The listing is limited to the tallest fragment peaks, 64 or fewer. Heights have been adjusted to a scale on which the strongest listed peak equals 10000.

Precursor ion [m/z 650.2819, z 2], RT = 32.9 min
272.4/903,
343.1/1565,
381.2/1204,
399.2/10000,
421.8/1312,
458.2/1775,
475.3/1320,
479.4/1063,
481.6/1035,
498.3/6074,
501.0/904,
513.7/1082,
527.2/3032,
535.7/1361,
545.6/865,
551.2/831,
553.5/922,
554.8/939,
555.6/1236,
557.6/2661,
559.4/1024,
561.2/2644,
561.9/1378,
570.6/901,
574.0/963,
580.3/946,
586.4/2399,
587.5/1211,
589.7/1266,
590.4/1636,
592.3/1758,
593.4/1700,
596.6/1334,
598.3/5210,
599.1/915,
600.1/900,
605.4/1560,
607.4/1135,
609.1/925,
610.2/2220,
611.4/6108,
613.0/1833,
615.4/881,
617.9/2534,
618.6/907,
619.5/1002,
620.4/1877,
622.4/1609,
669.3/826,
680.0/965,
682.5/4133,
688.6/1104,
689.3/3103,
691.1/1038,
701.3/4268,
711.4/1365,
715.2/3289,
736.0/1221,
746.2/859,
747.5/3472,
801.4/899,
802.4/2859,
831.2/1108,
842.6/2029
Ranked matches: {"[-17.0265]-QC[+57.0215]ADC[+57.0215]ALVSHR": "confident"}
Mods: cyclisation to pyroglutamate on the N-terminus, carbamidomethylation on C2 and carbamidomethylation on C5
Formula: C51H82N18O18S2
Mass error: -0.3 ppm
Bonds covered: 6 of 10
Neutral mass: 1298.549 Da
Peaks accounted for:
399.2,y3
611.4,y5
498.3,y4
682.5,y6
689.3,b6
802.4,b7
842.6,y7
458.2,b4
343.1,b3

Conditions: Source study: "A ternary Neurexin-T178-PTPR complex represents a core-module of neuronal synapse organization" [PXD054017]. Species in the dataset: Mus musculus and Rattus norvegicus. Conditions of this sample: material: brain membrane fraction; treatment: affinity purification with anti-GRM4; method: Orbitrap Elite, CID top10. Protein digestion was performed with trypsin. Fragmentation by CID. Fragments were measured at unit resolution, so match them within 0.5 m/z.